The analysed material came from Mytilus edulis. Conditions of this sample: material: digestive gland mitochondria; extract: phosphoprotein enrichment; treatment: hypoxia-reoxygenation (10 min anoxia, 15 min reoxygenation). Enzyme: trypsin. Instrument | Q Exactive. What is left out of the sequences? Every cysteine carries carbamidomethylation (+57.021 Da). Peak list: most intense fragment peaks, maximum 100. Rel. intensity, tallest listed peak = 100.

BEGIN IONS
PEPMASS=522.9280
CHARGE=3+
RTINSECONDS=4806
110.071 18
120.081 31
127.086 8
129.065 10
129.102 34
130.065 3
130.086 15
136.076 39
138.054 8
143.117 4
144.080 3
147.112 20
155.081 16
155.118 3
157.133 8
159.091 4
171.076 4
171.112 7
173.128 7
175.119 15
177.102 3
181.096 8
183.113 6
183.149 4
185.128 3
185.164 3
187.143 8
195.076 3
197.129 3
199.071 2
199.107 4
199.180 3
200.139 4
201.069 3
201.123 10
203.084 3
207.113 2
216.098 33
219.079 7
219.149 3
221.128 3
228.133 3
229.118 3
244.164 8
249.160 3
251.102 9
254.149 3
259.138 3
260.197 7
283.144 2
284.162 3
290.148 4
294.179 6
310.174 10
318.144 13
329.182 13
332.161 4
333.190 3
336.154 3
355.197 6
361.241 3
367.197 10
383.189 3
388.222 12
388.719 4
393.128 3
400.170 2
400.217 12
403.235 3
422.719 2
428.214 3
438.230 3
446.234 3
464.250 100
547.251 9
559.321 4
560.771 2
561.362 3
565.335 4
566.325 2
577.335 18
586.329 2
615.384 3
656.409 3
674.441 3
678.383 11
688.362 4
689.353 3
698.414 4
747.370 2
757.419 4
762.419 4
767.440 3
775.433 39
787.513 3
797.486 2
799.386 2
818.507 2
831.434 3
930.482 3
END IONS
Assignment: TNLAM[+15.9949]MNPTLPGYK
Conf.: 0.90
Other candidates: TNLAMM[+15.9949]NPTLPGYK [0.10]
Mods: oxidation on M5
Monoisotopic mass: 1565.7582 Da
Precursor mass error: +2.5 ppm
Backbone bonds with an ion: 11 of 13
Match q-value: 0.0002
From protein: phosphoenolpyruvate carboxykinase (GTP) (MEDL_62346, A0A8S3VAP4)
Protein positions: 325-338
Taxon: Mytilus edulis
Peak annotations (first sequence):
- 127.09: int PG-CO
- 129.10: y1-H2O+
- 130.09: y1-NH3+
- 136.08: Y immonium
- 147.11: y1+
- 155.08: int PG
- 157.13: int LA-CO
- 171.11: int PT-CO
- 181.10: int PT-H2O
- 185.13: int LA
- 199.07: b2-NH3+
- 199.11: int PT
- 200.14: int NL-CO
- 216.10: b2+
- 219.08: int AM[+15.9949]
- 228.13: int NL
- 310.17: y2+
- 318.14: int PGY
- 329.18: b3+
- 332.16: int LAM[+15.9949]
- 367.20: y3+
- 383.19: b4-NH3+
- 388.22: y7++
- 393.13: int M[+15.9949]MN
- 400.22: b4+
- 464.25: y4+
- 547.25: b5+
- 577.34: y5+
- 678.38: y6+
- 757.42: y7-H2O+
- 775.43: y7+